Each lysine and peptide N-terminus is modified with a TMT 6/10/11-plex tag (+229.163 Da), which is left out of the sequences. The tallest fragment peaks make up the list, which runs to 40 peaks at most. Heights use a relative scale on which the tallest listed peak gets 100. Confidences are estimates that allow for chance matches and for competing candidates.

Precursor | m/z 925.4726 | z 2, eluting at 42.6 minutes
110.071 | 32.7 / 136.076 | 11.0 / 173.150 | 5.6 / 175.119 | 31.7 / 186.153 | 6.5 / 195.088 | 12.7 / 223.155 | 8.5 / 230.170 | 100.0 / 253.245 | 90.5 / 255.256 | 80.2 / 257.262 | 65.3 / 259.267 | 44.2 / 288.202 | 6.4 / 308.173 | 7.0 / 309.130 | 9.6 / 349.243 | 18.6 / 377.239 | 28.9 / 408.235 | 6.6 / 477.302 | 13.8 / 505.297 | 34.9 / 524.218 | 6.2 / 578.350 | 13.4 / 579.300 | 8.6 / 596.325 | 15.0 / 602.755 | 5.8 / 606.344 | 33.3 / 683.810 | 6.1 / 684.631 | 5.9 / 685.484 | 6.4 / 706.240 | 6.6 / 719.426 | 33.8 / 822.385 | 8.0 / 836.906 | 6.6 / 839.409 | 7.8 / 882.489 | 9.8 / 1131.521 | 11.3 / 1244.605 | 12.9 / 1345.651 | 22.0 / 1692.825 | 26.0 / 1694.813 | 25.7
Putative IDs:
- FQTLYENENGHIR	99%
Precursor mass error: -0.8 ppm
Matched intensity: 55%
Backbone bonds with an ion: 9 of 12
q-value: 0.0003
Neutral mass: 1848.931 Da
Residues the ladder does not order: N7-E8, N9-H11
Fragment assignments:
- 110.071: Imm-H
- 136.076: Imm-Y
- 175.119: y1
- 195.088: internal-GH
- 230.170: whole tag
- 288.202: y2
- 308.173: internal-GHI
- 309.130: internal-NGH
- 349.243: a1
- 377.239: b1
- 408.235: y3-17
- 477.302: a2
- 505.297: b2
- 578.350: a3
- 579.300: y5-17
- 596.325: y5
- 606.344: b3
- 719.426: b4
- 822.385: y7-17
- 839.409: y7
- 882.489: b5
- 1131.521: y9
- 1244.605: y10
- 1345.651: y11

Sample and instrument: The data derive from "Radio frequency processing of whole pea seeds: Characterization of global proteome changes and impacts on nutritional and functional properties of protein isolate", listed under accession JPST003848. The sample was prepared from Lathyrus oleraceus subsp. oleraceus. Conditions of this sample: material: seed protein isolate. Proteins were subjected to digestion with trypsin. What were the spectra measured on? Q Exactive.